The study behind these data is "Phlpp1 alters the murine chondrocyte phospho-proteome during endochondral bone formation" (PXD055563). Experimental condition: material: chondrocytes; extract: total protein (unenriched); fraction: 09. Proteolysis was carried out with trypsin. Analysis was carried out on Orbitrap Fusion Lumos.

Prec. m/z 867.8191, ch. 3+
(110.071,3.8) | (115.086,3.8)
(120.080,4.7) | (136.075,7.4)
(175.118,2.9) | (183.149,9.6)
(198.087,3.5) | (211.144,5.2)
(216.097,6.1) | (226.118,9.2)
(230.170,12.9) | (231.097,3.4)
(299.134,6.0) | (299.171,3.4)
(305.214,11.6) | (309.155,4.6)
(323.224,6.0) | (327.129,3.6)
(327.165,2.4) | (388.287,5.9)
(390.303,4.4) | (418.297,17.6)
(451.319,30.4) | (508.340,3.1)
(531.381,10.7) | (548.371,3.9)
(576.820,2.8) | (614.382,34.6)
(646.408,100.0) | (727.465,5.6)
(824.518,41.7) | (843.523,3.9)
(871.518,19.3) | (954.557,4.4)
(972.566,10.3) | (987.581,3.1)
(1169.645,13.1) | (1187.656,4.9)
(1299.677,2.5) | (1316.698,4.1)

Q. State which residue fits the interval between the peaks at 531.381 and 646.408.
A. Here the gap is 115.027, a match for aspartate (D) with its residue mass of 115.027.

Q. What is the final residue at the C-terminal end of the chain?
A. K (lysine).

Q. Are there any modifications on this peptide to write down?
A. Yes. To report: a TMTpro tag on the N-terminus and a TMTpro tag on K17.

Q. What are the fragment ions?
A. 451.319 is y1 +K(+304.21) | 614.382 is y2 +Y | 727.465 is y3 +I | 824.518 is y4 +P | 987.581 is y5 +Y | 418.297 is b1 +(+304.21)-L | 531.381 is b2 +L | 646.408 is b3 +D | 871.518 is b5 +PQ | 972.566 is b6 +T | 1187.656 is b8 +NT | 1316.698 is b9 +E | 954.557 is b6-H2O | 1169.645 is b8-H2O | 1299.677 is b9-NH3 | 390.303 is a1 | 843.523 is a5 | 183.149 is PI-CO internal | 198.087 is TN-H2O internal | 211.144 is PI internal | 216.097 is TN internal | 226.118 is PQ internal | 231.097 is TE internal | 299.171 is IAN internal | 309.155 is PQT-H2O internal | 327.165 is PQT internal | 136.075 is immonium Y | 305.214 is tag ion

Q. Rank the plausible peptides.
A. (+304.21)-LLDPQTNTEIANYPIYK(+304.21) (confidence 0.99)

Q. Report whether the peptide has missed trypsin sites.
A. No missed cleavages.

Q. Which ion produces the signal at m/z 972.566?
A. It is b6 at m/z 972.566: the first 6 residues (LLDPQT), charge 1+.

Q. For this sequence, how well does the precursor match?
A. The m/z calculates to 867.8188, so the error is +0.3 ppm.